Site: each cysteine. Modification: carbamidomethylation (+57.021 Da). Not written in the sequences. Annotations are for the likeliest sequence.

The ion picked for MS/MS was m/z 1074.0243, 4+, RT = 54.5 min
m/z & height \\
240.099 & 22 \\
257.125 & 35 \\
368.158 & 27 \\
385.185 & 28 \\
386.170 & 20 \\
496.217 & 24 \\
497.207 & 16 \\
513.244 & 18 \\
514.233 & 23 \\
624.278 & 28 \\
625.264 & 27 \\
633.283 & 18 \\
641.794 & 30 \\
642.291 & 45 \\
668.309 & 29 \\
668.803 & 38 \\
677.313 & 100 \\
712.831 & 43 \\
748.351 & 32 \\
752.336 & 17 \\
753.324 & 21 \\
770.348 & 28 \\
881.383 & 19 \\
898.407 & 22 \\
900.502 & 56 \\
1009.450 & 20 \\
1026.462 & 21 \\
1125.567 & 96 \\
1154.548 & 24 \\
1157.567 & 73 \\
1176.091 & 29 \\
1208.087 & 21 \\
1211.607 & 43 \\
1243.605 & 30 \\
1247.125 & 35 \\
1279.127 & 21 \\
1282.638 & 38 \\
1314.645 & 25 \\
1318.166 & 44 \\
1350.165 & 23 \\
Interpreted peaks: 240.099 [b2-H2O], 257.125 [QQ internal], 368.158 [b3-H2O], 385.185 [QQQ internal], 386.170 [b3], 496.217 [b4-H2O], 497.207 [b4-NH3], 513.244 [QQQQ internal], 514.233 [b4], 624.278 [b5-H2O], 625.264 [b5-NH3], 642.291 [b5], 752.336 [b6-H2O], 753.324 [b6-NH3], 770.348 [b6], 881.383 [b7-NH3], 898.407 [b7], 900.502 [y7], 1009.450 [b8-NH3], 1026.462 [b8], 1125.567 [y20-CH4SO^2+], 1157.567 [y20^2+], 1176.091 [y21-CH4SO^2+], 1208.087 [y21^2+], 1211.607 [y22-CH4SO^2+], 1243.605 [y22^2+], 1247.125 [y23-CH4SO^2+], 1279.127 [y23^2+], 1314.645 [y24^2+], 1318.166 [y25-CH4SO^2+], 1350.165 [y25^2+]
Best match: QEQQQQQQQQAAAVAAAATPQAQSSQPQSM(+15.99)LDQQRELAR
Reliability: 0.90
PTMs: oxidation on M30; Molecular formula: C173H286N60O66S; Monoisotopic mass: 4292.0588 Da; Share of listed intensity explained: 73%; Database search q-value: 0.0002; Stretches of unproven order: Q1-Q3, Q9-V14, P20-D32, Q33-R39

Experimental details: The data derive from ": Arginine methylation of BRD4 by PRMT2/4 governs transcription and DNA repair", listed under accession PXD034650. Sample species: Homo sapiens. Experimental condition: strain: HEK293T; material: Myc-BRD4 immunoprecipitate gel band; genotype: overexpression of Myc-BRD4. Digestion enzyme: trypsin. Peptides were fragmented with HCD and the spectra were recorded on Orbitrap Fusion Lumos.